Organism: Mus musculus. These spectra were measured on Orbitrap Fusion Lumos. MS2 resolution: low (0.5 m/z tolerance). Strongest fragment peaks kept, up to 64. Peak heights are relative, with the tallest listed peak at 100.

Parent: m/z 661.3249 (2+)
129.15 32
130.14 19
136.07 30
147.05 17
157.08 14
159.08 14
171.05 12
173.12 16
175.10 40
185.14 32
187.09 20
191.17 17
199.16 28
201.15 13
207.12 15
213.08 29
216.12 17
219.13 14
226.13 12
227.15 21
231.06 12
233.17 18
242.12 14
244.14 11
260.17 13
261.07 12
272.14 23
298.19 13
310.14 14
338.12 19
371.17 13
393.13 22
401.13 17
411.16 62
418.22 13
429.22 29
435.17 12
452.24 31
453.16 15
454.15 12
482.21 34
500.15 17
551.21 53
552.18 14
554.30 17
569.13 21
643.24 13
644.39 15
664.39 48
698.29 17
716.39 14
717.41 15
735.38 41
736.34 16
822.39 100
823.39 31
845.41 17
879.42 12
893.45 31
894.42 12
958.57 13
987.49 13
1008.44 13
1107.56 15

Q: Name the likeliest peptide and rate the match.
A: [Gln->pyro-Glu]-QSETASALVNYR
Match confidence: 0.99

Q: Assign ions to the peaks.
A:
- 822.39: y7
- 411.16: b4-H2O
- 551.21: y4
- 664.39: y5
- 735.38: y6
- 175.10: y1
- 482.21: b5-H2O
- 893.45: y8
- 452.24: y3
- 823.39: y7 M+1
- 136.07: Imm-Y
- 429.22: b4
- 199.16: b2
- 569.13: b6-H2O
- 338.12: y2
- 401.13: a4
- 500.15: b5
- 736.34: y6 M+1
- 310.14: b3-H2O
- 157.08: y1-H2O
- 552.18: y4 M+1
- 894.42: y8 M+1
- 171.05: a2
- 435.17: y3-NH3